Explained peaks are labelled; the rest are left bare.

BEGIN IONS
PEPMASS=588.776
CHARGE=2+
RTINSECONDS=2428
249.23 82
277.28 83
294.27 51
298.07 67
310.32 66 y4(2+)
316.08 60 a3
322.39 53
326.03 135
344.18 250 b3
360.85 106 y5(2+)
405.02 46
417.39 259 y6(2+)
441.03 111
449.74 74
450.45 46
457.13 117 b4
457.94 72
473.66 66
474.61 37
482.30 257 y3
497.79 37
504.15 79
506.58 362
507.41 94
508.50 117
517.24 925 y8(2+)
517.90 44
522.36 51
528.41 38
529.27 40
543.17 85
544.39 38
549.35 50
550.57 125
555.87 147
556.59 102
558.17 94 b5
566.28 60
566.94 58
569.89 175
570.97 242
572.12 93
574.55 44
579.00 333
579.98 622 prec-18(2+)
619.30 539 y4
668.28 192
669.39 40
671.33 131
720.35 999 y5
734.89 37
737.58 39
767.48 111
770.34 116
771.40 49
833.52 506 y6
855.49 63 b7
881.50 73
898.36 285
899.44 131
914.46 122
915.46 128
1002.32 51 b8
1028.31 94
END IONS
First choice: [Formyl]-DSILTHC[Carbamidomethyl]FR
Probability: 75%
Lower-ranked matches: none of these (confidence 25%)
Neutral mass: 1175.537 Da

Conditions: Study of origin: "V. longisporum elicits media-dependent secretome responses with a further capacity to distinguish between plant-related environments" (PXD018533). Organism(s): Verticillium longisporum. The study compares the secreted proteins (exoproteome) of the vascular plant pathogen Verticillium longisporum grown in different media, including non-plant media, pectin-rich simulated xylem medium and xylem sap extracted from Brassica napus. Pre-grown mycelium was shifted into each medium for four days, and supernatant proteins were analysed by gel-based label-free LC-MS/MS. The sample: strain: Vl43; material: culture supernatant (exoproteome); medium: simulated xylem medium; time: 4 days in test medium after 4 days pre-culture. The proteins were cleaved with trypsin. The fragmentation method was CID, and the measurements were made on LTQ Orbitrap Velos. Fragment m/z values are accurate only to about 0.5.